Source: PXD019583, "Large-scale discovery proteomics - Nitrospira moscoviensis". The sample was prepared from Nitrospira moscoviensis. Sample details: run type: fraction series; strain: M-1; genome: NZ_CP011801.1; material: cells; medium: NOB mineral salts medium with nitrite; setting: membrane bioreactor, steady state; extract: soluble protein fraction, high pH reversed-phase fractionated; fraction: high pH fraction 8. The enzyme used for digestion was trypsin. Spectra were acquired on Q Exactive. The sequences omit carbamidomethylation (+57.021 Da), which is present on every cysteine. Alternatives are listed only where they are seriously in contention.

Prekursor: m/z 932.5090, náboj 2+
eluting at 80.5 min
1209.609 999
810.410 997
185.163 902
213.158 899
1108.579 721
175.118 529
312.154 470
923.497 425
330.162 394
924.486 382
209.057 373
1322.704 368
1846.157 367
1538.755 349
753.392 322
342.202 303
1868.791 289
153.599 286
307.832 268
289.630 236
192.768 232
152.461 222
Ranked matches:
1) VILDTLTGGALGSTYQVR (very high)
Calculated monoisotopic mass: 1863.0102 Da
Error: -3.6 ppm
Share of listed intensity explained: 66%
Cleavages seen: 9 of 17
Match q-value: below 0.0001
From protein: Putative Heavy metal efflux system, outer membrane lipoprotein (NITMOv2_2614, A0A0K2GEK0)
Fragment ions: y(1) at 175.118 | y(6) at 753.392 | y(7) at 810.410 | y(8) at 923.497 | y(11) at 1108.579 | y(12) at 1209.609 | y(13) at 1322.704 | y(15) at 1538.755 | b(2) at 213.158 | a(2) at 185.163 | int ILD at 342.202